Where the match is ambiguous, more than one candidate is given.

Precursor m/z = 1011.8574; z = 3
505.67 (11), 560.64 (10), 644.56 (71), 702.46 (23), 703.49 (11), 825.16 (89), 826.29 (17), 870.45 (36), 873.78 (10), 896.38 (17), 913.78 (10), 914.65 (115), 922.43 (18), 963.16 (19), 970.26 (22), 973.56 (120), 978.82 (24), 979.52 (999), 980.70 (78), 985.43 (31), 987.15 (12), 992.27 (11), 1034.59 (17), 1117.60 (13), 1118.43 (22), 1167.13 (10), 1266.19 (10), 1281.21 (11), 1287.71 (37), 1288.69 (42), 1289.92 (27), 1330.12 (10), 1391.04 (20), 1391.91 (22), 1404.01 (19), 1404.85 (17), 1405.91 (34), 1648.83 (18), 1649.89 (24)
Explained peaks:
  644.56 y(7)++
  825.16 b(15)-H3PO4++
  870.45 y(12)-H2O++
  979.52 prec-H3PO4+++
  1118.43 y(16)++
  1287.71 y(7)
  1648.83 b(15)-H3PO4
Sequence: (+229.16)-ENSAAPS(+79.97)PGRPQSASPAK(+229.16)EEQK(+229.16) 0.40; else (+229.16)-ENSAAPSPGRPQSAS(+79.97)PAK(+229.16)EEQK(+229.16) 0.35; else (+229.16)-ENSAAPSPGRPQS(+79.97)ASPAK(+229.16)EEQK(+229.16) 0.10
Localization is not certain.
From protein: Paralemmin-1 (Palm, Q9Z0P4)

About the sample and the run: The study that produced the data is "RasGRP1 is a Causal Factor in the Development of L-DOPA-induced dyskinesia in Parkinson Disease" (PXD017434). Sample source (organism): Mus musculus. Striatum lysed in RIPA, acetone precipitated, reduced/alkylated, trypsin digested, TMT labelled and pooled; phosphopeptides enriched with Fe-NTA; nanoLC on PepMap C18 (240 min gradient), Orbitrap Fusion SPS-MS3. Conditions of this sample: material: striatum; treatment: L-DOPA; extract: phosphopeptide enrichment (Fe-NTA). Protein cleavage by trypsin. Spectra were acquired by CID fragmentation; the instrument was Orbitrap Fusion. Expect fragment mass errors of up to 0.5 m/z.